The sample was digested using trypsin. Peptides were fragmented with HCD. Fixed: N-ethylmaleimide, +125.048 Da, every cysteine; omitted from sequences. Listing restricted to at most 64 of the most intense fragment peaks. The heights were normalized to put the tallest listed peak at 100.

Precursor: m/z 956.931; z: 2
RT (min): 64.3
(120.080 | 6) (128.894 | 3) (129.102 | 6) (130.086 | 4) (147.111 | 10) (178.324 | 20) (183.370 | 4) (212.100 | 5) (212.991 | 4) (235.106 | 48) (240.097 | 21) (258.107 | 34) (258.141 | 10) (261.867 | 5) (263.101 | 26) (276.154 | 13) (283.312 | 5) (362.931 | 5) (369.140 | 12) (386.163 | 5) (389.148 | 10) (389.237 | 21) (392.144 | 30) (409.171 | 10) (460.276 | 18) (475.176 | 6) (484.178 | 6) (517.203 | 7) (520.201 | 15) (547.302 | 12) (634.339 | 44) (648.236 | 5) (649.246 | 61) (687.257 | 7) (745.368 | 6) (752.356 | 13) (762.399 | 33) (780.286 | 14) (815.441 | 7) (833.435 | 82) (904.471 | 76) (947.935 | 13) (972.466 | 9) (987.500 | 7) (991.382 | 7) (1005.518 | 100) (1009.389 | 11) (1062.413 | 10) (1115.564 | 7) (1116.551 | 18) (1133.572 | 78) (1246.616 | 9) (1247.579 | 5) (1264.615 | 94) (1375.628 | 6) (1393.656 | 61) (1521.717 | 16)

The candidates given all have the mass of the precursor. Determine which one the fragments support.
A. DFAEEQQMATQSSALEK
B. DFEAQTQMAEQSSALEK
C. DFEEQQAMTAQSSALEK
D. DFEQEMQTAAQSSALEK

(D)
Matched b and y fragment ions: 8 for A, 10 for B, 13 for C and 20 for D.

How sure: 99%
Peak identities: imm F 120.08, y_1-H2O 129.10, y_1-NH3 130.09, y_1 147.11, a_2 235.11, internal-EQ-H2O 240.10, internal-EQ 258.11, y_2-H2O 258.14, b_2 263.10, y_2 276.15, internal-QEM 389.15, y_3 389.24, b_3 392.14, y_4 460.28, internal-QEMQ 517.20, b_4 520.20, y_5 547.30, y_6 634.34, b_5 649.25, y_7-NH3 745.37, y_14-H2O(2+) 752.36, y_7 762.40, b_6 780.29, y_8 833.44, y_9 904.47, y_10-H2O 987.50, b_8-H2O 991.38, y_10 1005.52, b_8 1009.39, b_9-H2O 1062.41, y_11-H2O 1115.56, y_11-NH3 1116.55, y_11 1133.57, y_12-NH3 1247.58, y_12 1264.62, y_13 1393.66, y_14 1521.72